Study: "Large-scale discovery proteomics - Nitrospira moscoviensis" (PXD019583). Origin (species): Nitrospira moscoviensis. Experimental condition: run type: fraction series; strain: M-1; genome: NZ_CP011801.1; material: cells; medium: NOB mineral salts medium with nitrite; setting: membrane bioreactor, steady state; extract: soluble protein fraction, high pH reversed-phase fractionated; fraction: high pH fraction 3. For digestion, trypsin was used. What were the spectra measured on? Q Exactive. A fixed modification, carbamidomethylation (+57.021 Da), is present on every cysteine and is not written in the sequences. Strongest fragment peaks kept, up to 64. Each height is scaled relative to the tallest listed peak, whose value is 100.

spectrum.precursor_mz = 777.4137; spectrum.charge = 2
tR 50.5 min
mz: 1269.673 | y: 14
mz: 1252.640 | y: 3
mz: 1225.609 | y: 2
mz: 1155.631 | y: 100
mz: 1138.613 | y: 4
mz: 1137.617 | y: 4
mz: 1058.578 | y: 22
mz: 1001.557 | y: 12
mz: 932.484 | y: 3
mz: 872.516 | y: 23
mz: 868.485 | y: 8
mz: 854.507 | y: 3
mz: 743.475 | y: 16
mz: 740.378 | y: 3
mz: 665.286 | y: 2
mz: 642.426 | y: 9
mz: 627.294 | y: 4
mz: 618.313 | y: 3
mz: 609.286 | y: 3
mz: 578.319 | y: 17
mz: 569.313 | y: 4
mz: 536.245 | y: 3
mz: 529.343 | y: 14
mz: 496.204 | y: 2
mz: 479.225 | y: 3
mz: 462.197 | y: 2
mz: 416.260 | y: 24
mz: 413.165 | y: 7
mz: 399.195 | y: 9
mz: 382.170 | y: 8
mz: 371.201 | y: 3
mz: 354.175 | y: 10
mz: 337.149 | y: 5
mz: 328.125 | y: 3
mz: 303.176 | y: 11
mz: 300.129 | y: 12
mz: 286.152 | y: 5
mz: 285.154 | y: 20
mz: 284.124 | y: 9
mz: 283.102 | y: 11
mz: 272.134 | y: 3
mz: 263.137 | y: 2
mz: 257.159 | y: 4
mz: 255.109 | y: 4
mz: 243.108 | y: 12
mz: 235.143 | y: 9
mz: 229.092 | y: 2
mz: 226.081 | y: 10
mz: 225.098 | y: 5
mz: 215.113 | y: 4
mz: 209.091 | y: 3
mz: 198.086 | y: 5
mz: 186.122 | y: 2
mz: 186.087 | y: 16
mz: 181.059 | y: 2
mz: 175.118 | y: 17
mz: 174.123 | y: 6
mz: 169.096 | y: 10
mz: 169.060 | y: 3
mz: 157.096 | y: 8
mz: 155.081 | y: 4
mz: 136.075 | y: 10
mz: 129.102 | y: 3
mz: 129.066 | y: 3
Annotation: 175.118 is y1+ +R | 303.176 is y2+ +Q | 416.260 is y3+ +L | 529.343 is y4+ +I | 642.426 is y5+ +L | 743.475 is y6+ +T | 872.516 is y7+ +E | 1001.557 is y8+ +E | 1058.578 is y9+ +G | 1155.631 is y10+ +P | 578.319 is y10++ | 1269.673 is y11+ +N | 157.096 is b2+ +VG | 285.154 is b3+ +Q | 399.195 is b4+ +N | 286.152 is y2-NH3+ | 854.507 is y7-H2O+ | 1137.617 is y10-H2O+ | 1138.613 is y10-NH3+ | 569.313 is y10-H2O++ | 1252.640 is y11-NH3+ | 382.170 is b4-NH3+ | 479.225 is b5-NH3+ | 536.245 is b6-NH3+ | 665.286 is b7-NH3+ | 129.102 is a2+ | 257.159 is a3+ | 371.201 is a4+ | 155.081 is internal PG | 186.087 is internal GQ | 215.113 is internal QN-CO | 243.108 is internal QN | 284.124 is internal PGE | 300.129 is internal GQN | 413.165 is internal PGEE | 627.294 is internal PGEETL
Possible peptides:
1) VGQNPGEETLILQR - 0.99
Formula: C66H112N20O23
Calculated mass: 1552.8209 Da
Error: -5.2 ppm
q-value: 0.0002
From protein: Uncharacterized protein (NITMOv2_3627, A0A0K2GGQ6)
Location: 166-179
Taxon: Nitrospira moscoviensis
Observed mass: 1552.813 Da
Residues the ladder does not order: V1-G2